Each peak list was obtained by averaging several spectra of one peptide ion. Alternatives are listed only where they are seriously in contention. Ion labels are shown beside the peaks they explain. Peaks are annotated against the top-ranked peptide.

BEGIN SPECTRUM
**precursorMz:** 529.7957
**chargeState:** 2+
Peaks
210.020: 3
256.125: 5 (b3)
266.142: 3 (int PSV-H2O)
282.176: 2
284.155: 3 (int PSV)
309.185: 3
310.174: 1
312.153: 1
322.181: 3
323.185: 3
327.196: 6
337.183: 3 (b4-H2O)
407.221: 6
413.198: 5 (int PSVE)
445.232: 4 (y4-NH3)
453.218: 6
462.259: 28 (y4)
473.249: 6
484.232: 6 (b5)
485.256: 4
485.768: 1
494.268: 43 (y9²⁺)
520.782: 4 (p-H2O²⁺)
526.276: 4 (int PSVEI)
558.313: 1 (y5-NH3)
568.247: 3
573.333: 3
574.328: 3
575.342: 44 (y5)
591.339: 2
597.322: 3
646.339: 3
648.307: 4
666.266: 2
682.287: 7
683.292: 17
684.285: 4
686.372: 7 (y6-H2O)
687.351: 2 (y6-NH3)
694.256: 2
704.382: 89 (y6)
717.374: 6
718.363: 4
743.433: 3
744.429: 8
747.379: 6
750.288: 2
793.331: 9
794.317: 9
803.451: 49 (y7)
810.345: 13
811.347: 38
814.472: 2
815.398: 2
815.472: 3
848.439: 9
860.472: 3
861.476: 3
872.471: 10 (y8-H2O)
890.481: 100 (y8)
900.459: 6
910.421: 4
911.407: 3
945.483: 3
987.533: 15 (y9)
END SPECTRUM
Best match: APSVEISSLR
Certainty: 0.99
Competing matches: none close
Share of listed intensity explained: 65%

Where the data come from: Sample species: Zea mays. The experiment used CID for fragmentation.